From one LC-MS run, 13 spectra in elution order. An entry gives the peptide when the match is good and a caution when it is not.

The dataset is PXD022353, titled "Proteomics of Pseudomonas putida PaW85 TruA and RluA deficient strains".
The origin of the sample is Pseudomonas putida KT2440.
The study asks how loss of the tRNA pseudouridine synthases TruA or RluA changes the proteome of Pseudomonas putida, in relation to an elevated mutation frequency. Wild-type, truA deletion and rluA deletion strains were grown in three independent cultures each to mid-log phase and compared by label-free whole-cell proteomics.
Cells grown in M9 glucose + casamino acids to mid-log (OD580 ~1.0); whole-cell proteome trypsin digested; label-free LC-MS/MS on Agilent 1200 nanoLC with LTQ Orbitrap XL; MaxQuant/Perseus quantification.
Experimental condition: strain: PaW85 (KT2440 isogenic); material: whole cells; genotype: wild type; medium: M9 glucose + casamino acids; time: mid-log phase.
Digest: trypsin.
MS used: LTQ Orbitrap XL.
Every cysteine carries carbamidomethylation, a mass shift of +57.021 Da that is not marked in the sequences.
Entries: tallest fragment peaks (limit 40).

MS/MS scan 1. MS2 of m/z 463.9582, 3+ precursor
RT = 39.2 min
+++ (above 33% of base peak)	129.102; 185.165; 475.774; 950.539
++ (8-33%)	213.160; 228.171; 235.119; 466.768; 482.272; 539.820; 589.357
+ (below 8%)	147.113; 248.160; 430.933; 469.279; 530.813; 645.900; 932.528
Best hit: VLVKPGSVKPHTK
ID confidence: very high, 99%
Chemical formula: C64H112N18O16
Bonds covered: 7 of 12
Ions assigned: y1-H2O (129.102) | y1 (147.113) | a2 (185.165) | b2 (213.160) | internal-VK (228.171) | internal-PH (235.119) | y2 (248.160) | y12(3+) (430.933) | y9-H2O(2+) (466.768) | internal-PGSVK (469.279) | y9(2+) (475.774) | y4 (482.272) | y10-H2O(2+) (530.813) | y10(2+) (539.820) | y11(2+) (589.357) | y12(2+) (645.900) | y9-H2O (932.528) | y9 (950.539)

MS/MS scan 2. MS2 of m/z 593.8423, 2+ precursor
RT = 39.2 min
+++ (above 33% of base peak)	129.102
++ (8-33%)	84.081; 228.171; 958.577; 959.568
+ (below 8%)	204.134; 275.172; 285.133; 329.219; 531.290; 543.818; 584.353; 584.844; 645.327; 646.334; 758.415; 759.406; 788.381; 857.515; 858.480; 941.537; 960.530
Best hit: VKTVLN(deam)QQAGK
ID confidence: moderate, 65%
Other candidates: VKTVLNQQAGK picked at isotope +1 (very low, 5%)
A deamidated peptide is hard to tell from a heavier isotope of the unmodified one.
Ions assigned under the best match: imm(K-NH3) (84.081) | y1-H2O (129.102) | y2 (204.134) | b2 (228.171) | y3 (275.172) | b3 (329.219) | y5 (531.290) | p-H2O(2+) (584.844) | y7 (759.406)

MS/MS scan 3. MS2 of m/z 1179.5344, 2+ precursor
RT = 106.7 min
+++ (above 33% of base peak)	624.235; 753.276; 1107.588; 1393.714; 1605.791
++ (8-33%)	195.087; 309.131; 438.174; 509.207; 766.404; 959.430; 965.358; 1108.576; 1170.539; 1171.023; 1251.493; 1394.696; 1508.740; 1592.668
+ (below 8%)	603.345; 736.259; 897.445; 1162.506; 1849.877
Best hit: GHNEADEPN(deam)GTQPLMYQQISK
ID confidence: very high, 99%
Chemical formula: C99H152N28O37S
Bonds covered: 12 of 20
Ions assigned: b2 (195.087) | b3 (309.131) | b4 (438.174) | b5 (509.207) | y5 (603.345) | b6 (624.235) | b7-NH3 (736.259) | b7 (753.276) | y6 (766.404) | y7 (897.445) | b9 (965.358) | y9 (1107.588) | p-H2O(2+) (1170.539) | p-NH3(2+) (1171.023) | b12 (1251.493) | y12 (1393.714) | y13 (1508.740) | b15 (1592.668) | y14 (1605.791) | y16 (1849.877)

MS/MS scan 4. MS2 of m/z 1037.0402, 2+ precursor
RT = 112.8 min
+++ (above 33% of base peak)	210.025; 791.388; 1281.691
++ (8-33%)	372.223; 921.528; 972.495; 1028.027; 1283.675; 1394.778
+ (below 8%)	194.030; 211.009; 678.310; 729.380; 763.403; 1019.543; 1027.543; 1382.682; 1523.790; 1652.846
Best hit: KYQEELPGLERPPYPGAK picked at isotope +1
ID confidence: high, 90%
Chemical formula: C95H146N24O28
Bonds covered: 6 of 17
Ions assigned: y4 (372.223) | b5 (678.310) | y7 (729.380) | b6 (791.388) | y17(2+) (972.495) | p-H2O(2+) (1027.543) | p-NH3(2+) (1028.027) | y12 (1281.691) | y13 (1394.778) | y15 (1652.846)

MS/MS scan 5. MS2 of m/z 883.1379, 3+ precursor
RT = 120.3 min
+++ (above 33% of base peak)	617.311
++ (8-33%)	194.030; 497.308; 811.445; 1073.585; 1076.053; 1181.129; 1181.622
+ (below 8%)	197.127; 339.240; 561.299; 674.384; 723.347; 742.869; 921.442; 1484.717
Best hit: SAKPIPVIAGTGAN(deam)STAEAVHLTQNAK
ID confidence: high, 85%
Chemical formula: C114H191N33O39
Bonds covered: 8 of 26
Ions assigned: internal-PV (197.127) | internal-KPI (339.240) | b5 (497.308) | y5 (561.299) | y6 (674.384) | y14(2+) (742.869) | y7 (811.445) | y19(2+) (921.442) | y22(2+) (1076.053) | y24(2+) (1181.129) | y11 (1181.622) | y14 (1484.717)

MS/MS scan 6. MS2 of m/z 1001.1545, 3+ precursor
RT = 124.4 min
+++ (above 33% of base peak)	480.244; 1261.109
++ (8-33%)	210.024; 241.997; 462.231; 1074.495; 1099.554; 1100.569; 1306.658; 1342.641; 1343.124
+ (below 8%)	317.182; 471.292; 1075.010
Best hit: STKYPYIATVTISAEDRGGDTEASENPK picked at isotope +1
ID confidence: low, 60%
Ions assigned: b3 (317.182) | b4-H2O (462.231) | b4 (480.244) | y21(2+) (1074.495) | y24(2+) (1261.109) | y25(2+) (1342.641)

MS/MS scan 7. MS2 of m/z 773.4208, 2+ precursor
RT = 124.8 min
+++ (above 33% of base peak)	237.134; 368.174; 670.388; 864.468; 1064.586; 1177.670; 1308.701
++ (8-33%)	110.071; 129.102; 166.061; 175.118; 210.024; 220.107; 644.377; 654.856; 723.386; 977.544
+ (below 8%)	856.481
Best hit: VHMLSIGHPLLGDR picked at isotope +1
ID confidence: very high, 99%
Chemical formula: C68H113N21O18S
Bonds covered: 8 of 13
Ions assigned: imm(H) (110.071) | y1 (175.118) | b2 (237.134) | b3 (368.174) | y12(2+) (654.856) | y6 (670.388) | y13(2+) (723.386) | y8 (864.468) | y9 (977.544) | y10 (1064.586) | y11 (1177.670) | y12 (1308.701)

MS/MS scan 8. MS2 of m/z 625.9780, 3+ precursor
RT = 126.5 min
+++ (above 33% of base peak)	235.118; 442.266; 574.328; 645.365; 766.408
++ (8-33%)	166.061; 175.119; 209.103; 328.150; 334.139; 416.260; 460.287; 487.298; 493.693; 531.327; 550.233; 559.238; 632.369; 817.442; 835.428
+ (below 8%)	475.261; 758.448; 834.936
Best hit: LPGSYHGSGCTLASALAGR picked at isotope +1
ID confidence: high, 90%
Chemical formula: C79H127N25O26S
Bonds covered: 6 of 18
Ions assigned: y1 (175.119) | y4 (416.260) | y5 (487.298) | b11-H2O(2+) (550.233) | b11(2+) (559.238) | y6 (574.328) | y7 (645.365) | y8 (758.448)

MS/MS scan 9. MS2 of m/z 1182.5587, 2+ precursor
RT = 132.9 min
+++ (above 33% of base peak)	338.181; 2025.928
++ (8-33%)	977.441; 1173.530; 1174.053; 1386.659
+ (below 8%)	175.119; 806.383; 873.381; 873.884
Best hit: YLVLENGYRYDGNPGQADYR picked at isotope +1
ID confidence: high, 90%
Chemical formula: C105H151N29O34
Bonds covered: 5 of 19
Ions assigned: y1 (175.119) | y2 (338.181) | y7 (806.383) | y15(2+) (873.381) | y15(2+)+i (873.884) | y9 (977.441) | p-NH3(2+) (1173.530) | b11 (1386.659) | b18 (2025.928)

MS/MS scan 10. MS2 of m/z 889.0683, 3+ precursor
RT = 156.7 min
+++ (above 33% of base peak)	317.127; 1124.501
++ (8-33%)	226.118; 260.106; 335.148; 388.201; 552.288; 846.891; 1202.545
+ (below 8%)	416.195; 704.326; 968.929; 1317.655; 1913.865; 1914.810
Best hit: VCGVPVDEDGLDCGRLEQLTDCR picked at isotope +2
ID confidence: high, 90%
Chemical formula: C106H175N33O41S3
Bonds covered: 7 of 22
Ions assigned: b2 (260.106) | b3 (317.127) | y2 (335.148) | a4 (388.201) | b4 (416.195) | y11(2+) (704.326) | y14(2+) (846.891) | y16(2+) (968.929) | y19(2+) (1124.501) | y21(2+) (1202.545)

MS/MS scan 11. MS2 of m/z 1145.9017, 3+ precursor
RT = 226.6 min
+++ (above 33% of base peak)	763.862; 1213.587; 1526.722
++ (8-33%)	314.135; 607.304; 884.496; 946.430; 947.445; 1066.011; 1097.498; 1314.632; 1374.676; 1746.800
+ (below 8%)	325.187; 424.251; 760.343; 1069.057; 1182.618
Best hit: ASAGLILSEATSVSPM(ox)GVGYPDTPGIWNDEQVR picked at isotope +2
ID confidence: low, 60%
Ions assigned: internal-PDT (314.135) | y10(2+) (607.304) | y6 (760.343) | y13(2+) (763.862) | y7 (946.430) | b13-H2O (1182.618) | y10 (1213.587) | y11 (1314.632) | y13 (1526.722) | y15 (1746.800)

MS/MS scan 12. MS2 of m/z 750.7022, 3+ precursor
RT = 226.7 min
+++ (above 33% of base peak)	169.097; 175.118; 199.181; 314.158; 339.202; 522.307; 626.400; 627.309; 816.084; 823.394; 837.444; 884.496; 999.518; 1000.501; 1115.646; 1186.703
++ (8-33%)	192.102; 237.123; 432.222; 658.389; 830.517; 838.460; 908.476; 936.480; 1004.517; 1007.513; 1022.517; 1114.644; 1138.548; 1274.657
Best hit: LFPDYWQDYIAPIPPEER picked at isotope +1
ID confidence: low, 60%
Ions assigned: y1 (175.118) | y5(2+) (314.158) | y5 (627.309) | y7 (837.444) | y8 (908.476)

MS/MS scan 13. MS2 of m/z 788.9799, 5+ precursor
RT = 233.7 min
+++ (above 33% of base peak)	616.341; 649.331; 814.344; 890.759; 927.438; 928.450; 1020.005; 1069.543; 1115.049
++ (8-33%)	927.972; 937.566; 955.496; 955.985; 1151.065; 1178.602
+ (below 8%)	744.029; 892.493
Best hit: GHGFSAQELLGGDPAMAAPFMGGEFATIYLSPKDYHR picked at isotope +2
ID confidence: low, 60%
Ions assigned: b9 (927.438) | y19(2+) (1115.049) | y9 (1178.602)